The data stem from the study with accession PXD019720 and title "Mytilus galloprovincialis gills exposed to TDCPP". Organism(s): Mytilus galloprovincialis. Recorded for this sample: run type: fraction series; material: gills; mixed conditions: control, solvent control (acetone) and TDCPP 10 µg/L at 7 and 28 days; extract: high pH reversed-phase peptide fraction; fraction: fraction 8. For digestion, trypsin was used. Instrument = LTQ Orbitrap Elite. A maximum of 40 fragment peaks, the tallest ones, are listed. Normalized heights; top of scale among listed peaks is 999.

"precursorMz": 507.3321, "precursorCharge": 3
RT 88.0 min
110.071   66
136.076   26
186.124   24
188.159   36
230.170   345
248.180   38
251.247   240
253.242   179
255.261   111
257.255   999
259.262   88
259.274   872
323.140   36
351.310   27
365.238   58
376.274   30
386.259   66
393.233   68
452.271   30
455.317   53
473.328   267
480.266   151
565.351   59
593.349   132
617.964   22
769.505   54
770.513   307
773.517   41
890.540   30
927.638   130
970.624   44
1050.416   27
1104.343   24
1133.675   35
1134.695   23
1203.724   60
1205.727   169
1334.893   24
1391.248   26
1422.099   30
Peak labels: y1 (376.274) | y2 (473.328) | y4 (927.638) | b1 (393.233) | b2 (480.266) | b3 (593.349) | y2-H2O (455.317) | a1 (365.238) | a2 (452.271) | a3 (565.351) | imm Y (136.076) | tag ion (230.170)
Top hit: [TMT6plex]-YSLPK[TMT6plex]PK[TMT6plex] (0.50); else [TMT6plex]-YSIPK[TMT6plex]PK[TMT6plex] (0.50)